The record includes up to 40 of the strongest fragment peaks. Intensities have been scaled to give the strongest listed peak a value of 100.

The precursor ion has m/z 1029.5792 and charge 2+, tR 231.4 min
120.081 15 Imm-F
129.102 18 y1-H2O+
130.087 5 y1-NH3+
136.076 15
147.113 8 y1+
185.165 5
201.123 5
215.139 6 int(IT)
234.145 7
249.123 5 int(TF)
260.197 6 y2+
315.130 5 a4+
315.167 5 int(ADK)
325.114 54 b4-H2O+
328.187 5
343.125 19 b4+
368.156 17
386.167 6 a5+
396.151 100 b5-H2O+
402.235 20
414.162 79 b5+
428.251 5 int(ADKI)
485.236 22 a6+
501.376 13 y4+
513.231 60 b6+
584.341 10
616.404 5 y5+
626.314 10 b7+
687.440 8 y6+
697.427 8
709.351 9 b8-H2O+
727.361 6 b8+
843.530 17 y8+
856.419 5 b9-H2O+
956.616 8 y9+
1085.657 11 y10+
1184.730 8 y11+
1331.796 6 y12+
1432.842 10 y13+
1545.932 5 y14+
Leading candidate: (pyro)-QSGSAVITFVEIGVADKILK (confidence 0.99)
Formula: C94H156N22O29
Error: +1.5 ppm
Cleavages seen: 14 of 19
From protein: N-myc-interactor (NMI, Q13287)
Position in protein: 199-218
Taxon: Homo sapiens
Observed mass: 2057.144 Da

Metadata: Sample species: Homo sapiens. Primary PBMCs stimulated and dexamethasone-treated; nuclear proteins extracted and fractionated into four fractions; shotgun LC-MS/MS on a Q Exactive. Conditions of this sample: material: peripheral blood mononuclear cells; treatment: inflammatory stimulation plus dexamethasone; extract: nuclear proteins; method: Q Exactive LC-MS/MS. Cleaved with trypsin. Ions fragmented via HCD.